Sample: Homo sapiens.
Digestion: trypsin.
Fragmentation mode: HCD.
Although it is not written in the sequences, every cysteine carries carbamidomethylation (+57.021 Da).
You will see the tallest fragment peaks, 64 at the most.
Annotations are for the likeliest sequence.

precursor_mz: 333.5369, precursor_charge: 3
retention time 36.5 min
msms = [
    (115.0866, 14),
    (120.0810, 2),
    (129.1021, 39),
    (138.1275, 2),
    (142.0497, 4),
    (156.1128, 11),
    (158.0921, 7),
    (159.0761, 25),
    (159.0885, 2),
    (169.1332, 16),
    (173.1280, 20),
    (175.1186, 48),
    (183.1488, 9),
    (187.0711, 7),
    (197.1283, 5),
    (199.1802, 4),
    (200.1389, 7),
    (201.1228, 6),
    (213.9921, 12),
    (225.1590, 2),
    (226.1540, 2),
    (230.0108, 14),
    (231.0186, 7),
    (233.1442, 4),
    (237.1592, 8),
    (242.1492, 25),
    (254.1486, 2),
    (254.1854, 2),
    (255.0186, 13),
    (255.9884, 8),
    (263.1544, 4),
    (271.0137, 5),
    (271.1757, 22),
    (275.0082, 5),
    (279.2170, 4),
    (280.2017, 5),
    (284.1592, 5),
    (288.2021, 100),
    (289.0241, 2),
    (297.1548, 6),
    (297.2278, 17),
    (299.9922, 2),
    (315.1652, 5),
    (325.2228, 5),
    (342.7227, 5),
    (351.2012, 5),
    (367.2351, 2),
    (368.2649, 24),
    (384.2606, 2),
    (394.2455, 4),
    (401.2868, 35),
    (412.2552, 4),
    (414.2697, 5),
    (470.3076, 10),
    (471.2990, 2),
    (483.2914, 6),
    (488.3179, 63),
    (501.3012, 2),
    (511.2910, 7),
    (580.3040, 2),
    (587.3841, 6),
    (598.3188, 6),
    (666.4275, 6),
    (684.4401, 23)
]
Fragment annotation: 175.1186 (y1), 288.2021 (y2), 401.2868 (y3), 488.3179 (y4), 587.3841 (y5), 684.4401 (y6), 342.7227 (y6²⁺), 187.0711 (b2), 315.1652 (b3), 511.2910 (b5), 598.3188 (b6), 158.0921 (y1-NH3), 271.1757 (y2-NH3), 384.2606 (y3-NH3), 470.3076 (y4-H2O), 666.4275 (y6-H2O), 297.1548 (b3-H2O), 580.3040 (b6-H2O), 159.0761 (a2), 483.2914 (a5), 169.1332 (internal PV-CO), 173.1280 (internal SI-CO), 197.1283 (internal PV), 200.1389 (internal AK), 201.1228 (internal SI), 226.1540 (internal KP), 284.1592 (internal PVS), 325.2228 (internal KPV), 412.2552 (internal KPVS)
Match: N[Deamidated]AKPVSILR - confident, 99%
PTMs: deamidation on N1 | Chemical formula: C44H79N13O13 | Theoretical neutral mass: 997.5920 Da | Precursor error: -3.2 ppm | Explained intensity: 63% | Source protein: Serine/threonine-protein kinase 3 (STK3, Q13188) | Position in protein: 280-288 | Order not fixed by the main ion series: N1-A2